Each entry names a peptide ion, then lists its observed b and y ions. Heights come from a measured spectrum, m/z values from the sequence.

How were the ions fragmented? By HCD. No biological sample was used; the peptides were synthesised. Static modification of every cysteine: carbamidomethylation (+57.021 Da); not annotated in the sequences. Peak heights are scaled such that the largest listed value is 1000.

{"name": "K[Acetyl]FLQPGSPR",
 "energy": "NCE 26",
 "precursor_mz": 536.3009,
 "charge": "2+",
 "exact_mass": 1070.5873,
 "moz": [272.172, 318.181, 359.204, 416.225, 431.265, 513.278, 559.324, 641.337, 754.421, 800.430, 901.489],
 "RelativeIntensity": [70, 410, 20, 30, 290, 1000, 190, 300, 540, 20, 110],
 "annotation": ["y2", "b2", "y3", "y4", "b3", "y5", "b4", "y6", "y7", "b7", "y8"]}

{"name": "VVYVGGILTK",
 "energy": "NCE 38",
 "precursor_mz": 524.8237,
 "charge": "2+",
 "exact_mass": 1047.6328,
 "moz": [147.113, 199.144, 248.160, 361.245, 362.207, 461.276, 474.329, 531.350, 588.372, 687.440, 850.503, 949.572],
 "RelativeIntensity": [270, 790, 470, 540, 120, 20, 60, 130, 1000, 520, 810, 100],
 "annotation": ["y1", "b2", "y2", "y3", "b3", "b4", "y4", "y5", "y6", "y7", "y8", "y9"]}

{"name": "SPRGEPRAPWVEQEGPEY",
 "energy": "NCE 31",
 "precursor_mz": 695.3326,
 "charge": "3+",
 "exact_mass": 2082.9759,
 "moz": [182.081, 185.092, 311.124, 390.709, 408.177, 426.228, 465.198, 527.257, 567.794, 594.241, 617.328, 681.849, 745.879, 810.400, 838.911, 887.437, 951.958],
 "RelativeIntensity": [220, 20, 10, 20, 210, 20, 70, 90, 120, 10, 230, 270, 330, 480, 1000, 20, 490],
 "annotation": ["y1", "b2", "y2", "b7++", "y3", "b8++", "y4", "b5", "b10++", "y5", "b11++", "b12++", "b13++", "b14++", "b15++", "b16++", "b17++"]}

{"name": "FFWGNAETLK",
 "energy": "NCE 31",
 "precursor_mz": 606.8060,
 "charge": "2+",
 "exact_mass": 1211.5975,
 "moz": [147.113, 260.197, 295.144, 361.245, 459.738, 490.287, 538.245, 561.324, 675.367, 732.389, 918.468, 1065.536],
 "RelativeIntensity": [70, 50, 170, 100, 30, 40, 30, 70, 90, 600, 1000, 90],
 "annotation": ["y1", "y2", "b2", "y3", "y8++", "y4", "b4", "y5", "y6", "y7", "y8", "y9"]}

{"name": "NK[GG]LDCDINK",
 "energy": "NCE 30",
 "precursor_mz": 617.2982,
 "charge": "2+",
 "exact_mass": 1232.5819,
 "moz": [147.113, 261.156, 357.188, 374.240, 470.272, 560.277, 649.297, 764.324, 860.357, 877.408, 973.441],
 "RelativeIntensity": [140, 260, 470, 70, 180, 440, 190, 480, 80, 1000, 90],
 "annotation": ["y1", "y2", "b2", "y3", "b3", "y8++", "y5", "y6", "b6", "y7", "b7"]}

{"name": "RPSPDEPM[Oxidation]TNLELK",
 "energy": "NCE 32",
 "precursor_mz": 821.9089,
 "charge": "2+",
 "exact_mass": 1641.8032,
 "moz": [147.113, 254.161, 260.197, 341.193, 389.239, 390.188, 463.705, 502.324, 514.229, 553.273, 571.251, 616.366, 627.793, 651.816, 682.315, 692.314, 717.414, 779.368, 926.404, 961.502, 1027.451, 1090.545, 1141.494, 1254.578, 1302.625, 1383.621, 1486.709, 1496.705],
 "RelativeIntensity": [677, 226, 1000, 129, 226, 129, 161, 161, 97, 871, 323, 129, 613, 97, 968, 194, 65, 65, 226, 161, 129, 97, 290, 129, 97, 581, 32, 161],
 "annotation": ["y1", "b2", "y2", "b3", "y3", "b7++", "b8++", "y4", "b9++", "b5", "b10++", "y5", "b11++", "y11++", "b6", "b12++", "y6", "b7", "b8", "y8", "b9", "y9", "b10", "b11", "y11", "b12", "y13", "b13"]}

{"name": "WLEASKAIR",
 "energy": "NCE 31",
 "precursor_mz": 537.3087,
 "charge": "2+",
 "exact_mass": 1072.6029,
 "moz": [175.119, 300.171, 323.206, 359.240, 387.727, 429.213, 444.269, 487.335, 574.367, 645.404, 774.447, 887.531],
 "RelativeIntensity": [70, 170, 20, 60, 100, 60, 160, 40, 140, 310, 1000, 250],
 "annotation": ["y1", "b2", "y6++", "y3", "y7++", "b3", "y8++", "y4", "y5", "y6", "y7", "y8"]}

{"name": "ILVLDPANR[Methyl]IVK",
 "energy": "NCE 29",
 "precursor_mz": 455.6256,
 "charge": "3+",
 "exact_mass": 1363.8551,
 "moz": [147.113, 227.175, 246.181, 326.244, 406.261, 463.775, 520.317, 569.851, 626.393, 643.425, 714.462, 811.515, 926.542, 1039.626],
 "RelativeIntensity": [80, 290, 30, 40, 1000, 270, 290, 560, 220, 40, 50, 530, 240, 90],
 "annotation": ["y1", "b2", "y2", "b3", "y7++", "y8++", "y9++", "y10++", "y11++", "y5", "y6", "y7", "y8", "y9"]}

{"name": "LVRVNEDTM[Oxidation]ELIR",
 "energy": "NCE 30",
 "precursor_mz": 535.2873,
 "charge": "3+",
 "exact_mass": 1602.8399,
 "moz": [175.119, 213.160, 288.203, 291.690, 339.186, 356.211, 369.261, 389.710, 401.287, 413.725, 464.248, 468.329, 530.330, 537.766, 582.372, 602.287, 677.365, 696.351, 711.415, 745.885, 778.413, 826.442, 893.440, 927.489, 1074.525, 1203.567],
 "RelativeIntensity": [340, 80, 310, 30, 90, 70, 110, 120, 450, 140, 120, 70, 1000, 40, 250, 20, 450, 240, 230, 130, 220, 610, 90, 170, 30, 40],
 "annotation": ["y1", "b2", "y2", "b5++", "y5++", "b6++", "b3", "y6++", "y3", "b7++", "b8++", "b4", "y4", "b9++", "b5", "b10++", "y5", "y11++", "b6", "y12++", "y6", "b7", "y7", "b8", "b9", "b10"]}

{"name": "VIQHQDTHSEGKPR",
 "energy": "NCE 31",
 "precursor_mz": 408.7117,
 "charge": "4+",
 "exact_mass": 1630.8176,
 "moz": [175.119, 213.160, 225.126, 229.148, 270.812, 272.172, 304.495, 337.185, 341.218, 405.714, 431.209, 456.238, 457.288, 473.896, 511.590, 513.752, 577.781, 586.331, 646.311, 673.363, 721.363, 810.422, 911.469, 1026.496, 1154.555],
 "RelativeIntensity": [94, 113, 76, 113, 38, 434, 94, 208, 38, 245, 566, 623, 434, 94, 566, 226, 453, 358, 1000, 981, 38, 76, 38, 76, 57],
 "annotation": ["y1", "b2", "y6+++", "y4++", "y7+++", "y2", "y8+++", "y6++", "b3", "y7++", "y11+++", "y8++", "y4", "y12+++", "y13+++", "y9++", "y10++", "y5", "y11++", "y6", "b6", "y7", "y8", "y9", "y10"]}

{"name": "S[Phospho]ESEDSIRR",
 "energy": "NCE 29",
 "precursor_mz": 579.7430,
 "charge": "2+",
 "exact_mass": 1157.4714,
 "moz": [175.119, 266.172, 323.685, 331.220, 388.206, 431.723, 496.244, 646.363, 775.406, 862.438, 984.367],
 "RelativeIntensity": [310, 740, 240, 30, 60, 1000, 890, 40, 30, 30, 40],
 "annotation": ["y1", "y4++", "y5++", "y2", "y6++", "y7++", "y8++", "y5", "y6", "y7", "b8"]}

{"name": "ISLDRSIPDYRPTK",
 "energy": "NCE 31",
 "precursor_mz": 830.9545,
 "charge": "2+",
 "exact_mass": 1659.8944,
 "moz": [147.113, 201.123, 345.213, 501.314, 585.336, 616.841, 658.852, 664.378, 672.367, 674.354, 757.902, 785.452, 876.457, 997.531, 1076.573],
 "RelativeIntensity": [20, 20, 60, 10, 40, 170, 160, 1000, 20, 20, 30, 60, 80, 900, 30],
 "annotation": ["y1", "b2", "y3", "y4", "b5", "y10++", "b11++", "y5", "b6", "y11++", "b13++", "b7", "y7", "b9", "y9"]}

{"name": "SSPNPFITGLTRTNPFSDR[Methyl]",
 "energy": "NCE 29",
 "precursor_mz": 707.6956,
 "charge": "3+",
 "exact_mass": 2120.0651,
 "moz": [175.071, 189.135, 386.167, 554.281, 635.315, 639.333, 689.857, 746.399, 819.934, 868.460, 925.481, 974.008],
 "RelativeIntensity": [30, 20, 10, 20, 30, 80, 200, 120, 70, 1000, 110, 160],
 "annotation": ["b2", "y1", "b4", "y9++", "y5", "y11++", "y12++", "y13++", "y14++", "y15++", "y16++", "y17++"]}